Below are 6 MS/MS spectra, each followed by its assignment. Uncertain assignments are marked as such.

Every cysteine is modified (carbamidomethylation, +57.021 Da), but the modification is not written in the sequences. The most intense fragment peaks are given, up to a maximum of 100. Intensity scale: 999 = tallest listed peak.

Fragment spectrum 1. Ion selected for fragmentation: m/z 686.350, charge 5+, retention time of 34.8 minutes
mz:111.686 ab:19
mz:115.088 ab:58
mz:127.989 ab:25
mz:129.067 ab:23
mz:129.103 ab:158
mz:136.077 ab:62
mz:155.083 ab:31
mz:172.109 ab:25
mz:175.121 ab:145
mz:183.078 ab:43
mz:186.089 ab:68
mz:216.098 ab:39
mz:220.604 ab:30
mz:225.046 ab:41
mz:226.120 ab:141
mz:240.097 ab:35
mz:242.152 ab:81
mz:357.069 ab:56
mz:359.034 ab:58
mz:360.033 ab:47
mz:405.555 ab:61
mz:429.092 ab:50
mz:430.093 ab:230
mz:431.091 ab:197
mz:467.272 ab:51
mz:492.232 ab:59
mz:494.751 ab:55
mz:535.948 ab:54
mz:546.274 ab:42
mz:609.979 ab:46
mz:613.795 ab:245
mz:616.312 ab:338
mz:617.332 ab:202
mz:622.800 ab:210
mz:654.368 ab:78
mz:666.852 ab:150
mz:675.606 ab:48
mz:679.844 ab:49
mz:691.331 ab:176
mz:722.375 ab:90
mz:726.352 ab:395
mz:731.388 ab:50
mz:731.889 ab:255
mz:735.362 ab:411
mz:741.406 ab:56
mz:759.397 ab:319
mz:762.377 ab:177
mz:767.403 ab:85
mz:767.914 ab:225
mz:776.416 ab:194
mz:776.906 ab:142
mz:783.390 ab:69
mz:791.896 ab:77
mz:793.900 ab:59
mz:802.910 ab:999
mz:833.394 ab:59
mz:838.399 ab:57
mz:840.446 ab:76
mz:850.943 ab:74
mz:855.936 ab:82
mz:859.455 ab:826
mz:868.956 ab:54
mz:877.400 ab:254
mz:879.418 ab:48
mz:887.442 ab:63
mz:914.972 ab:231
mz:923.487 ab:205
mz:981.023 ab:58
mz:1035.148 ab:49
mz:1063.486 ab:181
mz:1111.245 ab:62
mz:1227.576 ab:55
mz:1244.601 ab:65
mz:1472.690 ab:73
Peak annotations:
175.12 y1
617.33 y6
666.85 y12 2+
759.40 y14 2+
802.91 y15 2+
859.46 y16 2+
923.49 y17 2+
1244.60 b11
622.80 b11 2+
735.36 b13 2+
791.90 b14 2+
855.94 b15 2+
722.38 y13-NH3 2+
793.90 y15-H2O 2+
850.94 y16-NH3 2+
914.97 y17-NH3 2+
183.08 b2-NH3
1227.58 b11-NH3
613.80 b11-H2O 2+
726.35 b13-H2O 2+
783.39 b14-NH3 2+
172.11 a2
129.07 internal AG
186.09 internal GQ
216.10 internal SQ
226.12 internal PQ
242.15 internal QI
Possible sequences:
#1 QAESQSQERISPQIQLSGQTEQTQKAGEGKR | very likely, 90%
Modifications: none | Elemental formula: C139H235N47O54 | Intensity explained: 55% | Cleavages seen: 9 of 30 | Protein match: Cornulin (CRNN, Q9UBG3) | Position in protein: 170-200 | Residues whose order the peaks leave open: Q1-S11, P12-Q13, G18-Q19, T20-K25, A26-K30

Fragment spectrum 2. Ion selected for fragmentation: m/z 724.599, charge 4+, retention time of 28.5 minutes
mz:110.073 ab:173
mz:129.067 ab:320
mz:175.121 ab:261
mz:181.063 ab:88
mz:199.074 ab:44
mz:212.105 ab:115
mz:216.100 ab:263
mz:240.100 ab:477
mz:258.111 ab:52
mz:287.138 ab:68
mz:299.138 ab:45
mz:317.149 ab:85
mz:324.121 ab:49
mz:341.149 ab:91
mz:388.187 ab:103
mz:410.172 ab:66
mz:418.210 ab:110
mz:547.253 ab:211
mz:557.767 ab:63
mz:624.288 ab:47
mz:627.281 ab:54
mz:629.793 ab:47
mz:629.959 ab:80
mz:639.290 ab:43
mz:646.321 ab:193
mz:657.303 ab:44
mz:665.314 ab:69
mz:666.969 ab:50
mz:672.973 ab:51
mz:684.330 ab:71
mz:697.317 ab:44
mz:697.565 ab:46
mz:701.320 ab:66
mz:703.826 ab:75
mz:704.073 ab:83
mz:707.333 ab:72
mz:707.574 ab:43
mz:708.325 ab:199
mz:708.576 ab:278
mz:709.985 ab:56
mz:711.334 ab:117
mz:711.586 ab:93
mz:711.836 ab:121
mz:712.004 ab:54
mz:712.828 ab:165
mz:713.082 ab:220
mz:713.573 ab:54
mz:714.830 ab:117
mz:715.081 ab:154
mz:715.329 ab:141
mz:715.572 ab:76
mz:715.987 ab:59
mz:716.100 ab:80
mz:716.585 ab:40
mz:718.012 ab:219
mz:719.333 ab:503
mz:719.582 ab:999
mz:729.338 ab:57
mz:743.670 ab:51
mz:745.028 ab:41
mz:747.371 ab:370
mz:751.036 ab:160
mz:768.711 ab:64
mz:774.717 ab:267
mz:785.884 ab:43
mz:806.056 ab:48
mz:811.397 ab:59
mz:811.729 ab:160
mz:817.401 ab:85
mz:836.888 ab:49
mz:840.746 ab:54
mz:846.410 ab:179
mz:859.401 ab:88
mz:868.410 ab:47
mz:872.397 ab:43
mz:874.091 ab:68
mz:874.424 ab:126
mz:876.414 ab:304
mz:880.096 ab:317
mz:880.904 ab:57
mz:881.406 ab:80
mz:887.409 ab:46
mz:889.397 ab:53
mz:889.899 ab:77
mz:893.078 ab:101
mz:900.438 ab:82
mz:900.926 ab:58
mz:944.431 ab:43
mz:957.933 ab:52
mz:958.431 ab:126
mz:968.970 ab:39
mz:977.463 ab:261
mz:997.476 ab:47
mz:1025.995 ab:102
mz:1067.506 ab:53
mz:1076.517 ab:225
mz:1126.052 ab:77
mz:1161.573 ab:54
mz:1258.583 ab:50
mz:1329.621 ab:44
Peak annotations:
175.12 y1
418.21 y3
547.25 y4
646.32 y5
747.37 y6
876.41 y7
977.46 y8
557.77 y9 2+
1258.58 y11
629.79 y11 2+
1329.62 y12
665.31 y12 2+
729.34 y13 2+
785.88 y14 2+
900.44 y16 2+
968.97 y17 2+
997.48 y18 2+
1026.00 y19 2+
684.33 y19 3+
1076.52 y20 2+
718.01 y20 3+
1126.05 y21 2+
751.04 y21 3+
1161.57 y22 2+
774.72 y22 3+
817.40 y23 3+
846.41 y24 3+
880.10 y25 3+
258.11 b2
1067.51 y20-H2O 2+
240.10 b2-H2O
341.15 b3-H2O
627.28 b6-H2O
129.07 internal AG
216.10 internal SQ
287.14 internal SQA
299.14 internal QTS-H2O
317.15 internal QTS
388.19 internal TSQA
110.07 Imm-H
Possible sequences:
#1 (ac)-SQTSQAVTGGHTQIQAGSHTETVEQDR | near certain, 99%
Modifications: acetylation on the N-terminus | Elemental formula: C116H187N39O48 | Intensity explained: 48% | Cleavages seen: 22 of 26 | Protein match: Cornulin (CRNN, Q9UBG3) | Position in protein: 336-362 | Residues whose order the peaks leave open: S1-Q2, T12-Q13, G17-S18, Q25-D26

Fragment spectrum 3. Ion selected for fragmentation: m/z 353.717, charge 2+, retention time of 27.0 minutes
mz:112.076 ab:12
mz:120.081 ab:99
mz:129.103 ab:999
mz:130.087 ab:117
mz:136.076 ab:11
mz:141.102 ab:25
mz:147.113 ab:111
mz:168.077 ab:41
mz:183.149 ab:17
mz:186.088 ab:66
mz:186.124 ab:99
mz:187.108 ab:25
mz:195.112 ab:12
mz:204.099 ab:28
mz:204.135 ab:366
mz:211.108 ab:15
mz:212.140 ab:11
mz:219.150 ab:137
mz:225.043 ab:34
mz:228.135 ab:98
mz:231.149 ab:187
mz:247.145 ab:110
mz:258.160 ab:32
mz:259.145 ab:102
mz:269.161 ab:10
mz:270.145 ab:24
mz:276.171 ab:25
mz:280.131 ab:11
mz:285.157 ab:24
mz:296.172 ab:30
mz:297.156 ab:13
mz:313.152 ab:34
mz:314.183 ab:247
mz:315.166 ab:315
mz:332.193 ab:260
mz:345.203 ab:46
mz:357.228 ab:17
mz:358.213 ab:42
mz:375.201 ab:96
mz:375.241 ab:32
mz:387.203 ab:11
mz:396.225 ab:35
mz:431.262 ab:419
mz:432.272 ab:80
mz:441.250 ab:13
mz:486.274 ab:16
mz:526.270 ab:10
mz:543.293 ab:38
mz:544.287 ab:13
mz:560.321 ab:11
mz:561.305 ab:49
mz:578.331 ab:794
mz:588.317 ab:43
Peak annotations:
147.11 y1
204.14 y2
332.19 y3
431.26 y4
578.33 y5
276.17 b2
375.24 b3
560.32 b5
129.10 y1-H2O
130.09 y1-NH3
186.12 y2-H2O
187.11 y2-NH3
314.18 y3-H2O
315.17 y3-NH3
561.31 y5-NH3
258.16 b2-H2O
259.15 b2-NH3
357.23 b3-H2O
358.21 b3-NH3
486.27 b4-NH3
543.29 b5-NH3
345.20 p-NH3 2+
186.09 internal QG
219.15 internal FV-CO
228.14 internal VQ
247.15 internal FV
285.16 internal VQG
375.20 internal FVQ
120.08 Imm-F
Possible sequences:
#1 KFVQGK | near certain, 99%
Modifications: none | Elemental formula: C33H55N9O8 | Intensity explained: 87% | Cleavages seen: 5 of 5 | Protein match: Complement factor H (CFH, P08603) | Position in protein: 405-410 | Residues whose order the peaks leave open: none

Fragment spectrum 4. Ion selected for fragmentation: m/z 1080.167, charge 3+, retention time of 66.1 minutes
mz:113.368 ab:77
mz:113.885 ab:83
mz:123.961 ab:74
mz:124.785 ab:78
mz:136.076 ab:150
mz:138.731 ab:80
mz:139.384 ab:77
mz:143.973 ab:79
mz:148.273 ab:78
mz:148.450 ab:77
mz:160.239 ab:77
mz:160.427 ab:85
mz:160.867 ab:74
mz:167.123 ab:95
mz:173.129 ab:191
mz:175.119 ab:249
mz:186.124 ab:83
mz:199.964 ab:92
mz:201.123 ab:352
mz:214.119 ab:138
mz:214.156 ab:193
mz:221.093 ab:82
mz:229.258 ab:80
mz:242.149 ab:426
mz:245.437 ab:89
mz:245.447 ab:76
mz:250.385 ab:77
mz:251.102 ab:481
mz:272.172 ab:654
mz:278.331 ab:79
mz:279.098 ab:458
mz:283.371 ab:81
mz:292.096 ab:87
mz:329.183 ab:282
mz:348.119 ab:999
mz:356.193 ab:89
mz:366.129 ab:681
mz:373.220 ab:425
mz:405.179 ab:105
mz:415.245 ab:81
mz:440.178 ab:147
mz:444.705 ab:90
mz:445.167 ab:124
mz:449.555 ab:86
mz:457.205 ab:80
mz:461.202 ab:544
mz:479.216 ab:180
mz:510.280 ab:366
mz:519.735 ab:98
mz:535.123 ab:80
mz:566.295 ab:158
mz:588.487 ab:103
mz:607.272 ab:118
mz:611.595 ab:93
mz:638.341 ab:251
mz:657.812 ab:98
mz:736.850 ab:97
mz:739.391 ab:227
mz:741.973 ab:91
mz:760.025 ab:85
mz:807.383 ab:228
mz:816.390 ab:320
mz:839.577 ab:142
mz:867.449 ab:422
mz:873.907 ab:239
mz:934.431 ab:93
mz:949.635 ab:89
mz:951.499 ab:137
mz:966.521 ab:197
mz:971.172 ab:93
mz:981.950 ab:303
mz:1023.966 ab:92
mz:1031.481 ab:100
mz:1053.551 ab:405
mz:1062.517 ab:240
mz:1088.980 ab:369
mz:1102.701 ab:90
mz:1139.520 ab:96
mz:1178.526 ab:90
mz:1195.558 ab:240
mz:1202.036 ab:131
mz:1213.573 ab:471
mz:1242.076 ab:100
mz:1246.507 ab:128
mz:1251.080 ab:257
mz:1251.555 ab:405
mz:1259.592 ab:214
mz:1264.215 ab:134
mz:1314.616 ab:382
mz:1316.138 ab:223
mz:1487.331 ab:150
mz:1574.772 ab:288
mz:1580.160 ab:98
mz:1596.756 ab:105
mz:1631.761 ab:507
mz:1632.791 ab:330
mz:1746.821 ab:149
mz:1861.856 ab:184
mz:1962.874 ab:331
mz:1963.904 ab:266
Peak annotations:
175.12 y1
272.17 y2
373.22 y3
510.28 y4
638.34 y5
739.39 y6
867.45 y7
966.52 y8
1053.55 y9
1213.57 y10
1314.62 y11
657.81 y11 2+
1574.77 y13
1631.76 y14
816.39 y14 2+
1746.82 y15
873.91 y15 2+
1861.86 y16
1962.87 y17
981.95 y17 2+
1031.48 y18 2+
1088.98 y19 2+
1195.56 y21 2+
1259.59 y22 2+
1316.14 y23 2+
279.10 b2
366.13 b3
479.22 b4
607.27 b5
356.19 y3-NH3
807.38 y14-H2O 2+
1251.08 y22-NH3 2+
348.12 b3-H2O
461.20 b4-H2O
251.10 a2
173.13 internal SL-CO
186.12 internal NV-CO
201.12 internal SL
214.12 internal NV
214.16 internal LQ-CO
242.15 internal LQ
329.18 internal SLQ
457.21 internal QNVD
136.08 Imm-Y
Possible sequences:
#1 DYSLQIQNVDVTDDGPYTCSVQTQHTPR with an M+1 precursor | very likely, 90%
Modifications: only the fixed ones | Elemental formula: C136H209N39O51S | Intensity explained: 69% | Cleavages seen: 24 of 27 | Protein match: Neuronal growth regulator 1 (NEGR1, Q7Z3B1) | Position in protein: 100-127 | Residues whose order the peaks leave open: D1-Y2, N8-V9, P16-Y17

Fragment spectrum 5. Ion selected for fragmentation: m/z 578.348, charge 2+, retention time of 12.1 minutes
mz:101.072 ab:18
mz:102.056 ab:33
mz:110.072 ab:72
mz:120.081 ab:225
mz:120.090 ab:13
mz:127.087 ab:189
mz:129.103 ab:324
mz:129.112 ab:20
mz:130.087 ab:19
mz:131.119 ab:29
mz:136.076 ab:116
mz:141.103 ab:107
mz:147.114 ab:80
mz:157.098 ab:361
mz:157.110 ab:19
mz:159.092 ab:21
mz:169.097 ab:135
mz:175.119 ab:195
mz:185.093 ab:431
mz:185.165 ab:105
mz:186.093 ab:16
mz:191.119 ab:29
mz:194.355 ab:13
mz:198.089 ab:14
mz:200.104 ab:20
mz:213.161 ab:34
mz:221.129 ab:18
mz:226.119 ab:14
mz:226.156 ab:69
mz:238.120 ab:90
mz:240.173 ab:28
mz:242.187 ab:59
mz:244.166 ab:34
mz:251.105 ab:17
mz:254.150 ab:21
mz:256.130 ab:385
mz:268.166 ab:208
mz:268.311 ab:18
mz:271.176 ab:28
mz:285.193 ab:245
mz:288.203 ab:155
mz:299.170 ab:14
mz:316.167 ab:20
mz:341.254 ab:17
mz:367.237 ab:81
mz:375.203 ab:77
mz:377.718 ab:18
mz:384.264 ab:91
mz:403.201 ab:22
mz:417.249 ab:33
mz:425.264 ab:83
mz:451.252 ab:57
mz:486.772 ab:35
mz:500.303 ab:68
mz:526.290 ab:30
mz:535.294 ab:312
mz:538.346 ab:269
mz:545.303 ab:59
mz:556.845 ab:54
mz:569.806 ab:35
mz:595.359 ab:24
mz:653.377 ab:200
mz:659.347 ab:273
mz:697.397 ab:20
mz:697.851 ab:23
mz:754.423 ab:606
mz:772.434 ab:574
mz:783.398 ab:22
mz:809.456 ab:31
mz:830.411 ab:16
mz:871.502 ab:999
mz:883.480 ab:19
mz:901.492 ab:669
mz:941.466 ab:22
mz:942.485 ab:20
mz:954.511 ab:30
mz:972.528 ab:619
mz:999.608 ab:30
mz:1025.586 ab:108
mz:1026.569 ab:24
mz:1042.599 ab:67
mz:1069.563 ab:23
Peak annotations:
175.12 y1
288.20 y2
417.25 y3
545.30 y4
659.35 y5
772.43 y6
871.50 y7
999.61 y8
500.30 y8 2+
157.10 b1
285.19 b2
384.26 b3
157.11 y1-H2O
271.18 y2-NH3
754.42 y6-H2O
377.72 y6-H2O 2+
268.17 b2-NH3
367.24 b3-NH3
240.17 b4-H2O 2+
129.10 a1
185.17 internal VL-CO
213.16 internal VL
341.25 internal KVL
101.07 Imm-Q
102.06 Imm-E
129.11 Imm-R
Possible sequences:
#1 (carb)-IKVLNQELR | near certain, 99%
Modifications: carbamylation on the N-terminus | Elemental formula: C50H90N16O15 | Intensity explained: 47% | Cleavages seen: 8 of 8 | Protein match: Apolipoprotein D (APOD, P05090) | Position in protein: 74-82 | Residues whose order the peaks leave open: none

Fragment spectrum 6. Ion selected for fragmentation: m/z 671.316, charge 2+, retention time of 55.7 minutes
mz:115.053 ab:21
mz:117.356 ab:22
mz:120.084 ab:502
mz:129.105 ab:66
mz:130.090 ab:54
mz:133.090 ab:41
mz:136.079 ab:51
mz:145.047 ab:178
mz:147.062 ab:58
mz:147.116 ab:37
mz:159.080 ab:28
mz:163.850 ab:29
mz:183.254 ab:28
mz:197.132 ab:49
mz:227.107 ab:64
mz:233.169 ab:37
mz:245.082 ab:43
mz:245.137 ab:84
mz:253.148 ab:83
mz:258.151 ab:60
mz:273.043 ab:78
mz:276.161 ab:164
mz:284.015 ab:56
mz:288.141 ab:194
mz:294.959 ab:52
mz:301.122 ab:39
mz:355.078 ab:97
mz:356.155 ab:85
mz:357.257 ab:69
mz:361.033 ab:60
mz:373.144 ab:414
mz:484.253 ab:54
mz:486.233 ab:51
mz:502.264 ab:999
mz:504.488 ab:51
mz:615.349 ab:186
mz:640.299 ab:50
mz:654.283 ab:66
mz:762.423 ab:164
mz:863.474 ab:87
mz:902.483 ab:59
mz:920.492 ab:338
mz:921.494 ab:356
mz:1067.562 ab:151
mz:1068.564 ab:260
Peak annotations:
1067.56 y9
Possible sequences:
#1 (carb)-ACFGTFLPEEK | toss-up, 60%
#2 something else | toss-up, 40%

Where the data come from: The sample is from Homo sapiens. Cleavage enzyme: trypsin. The experiment used HCD for fragmentation.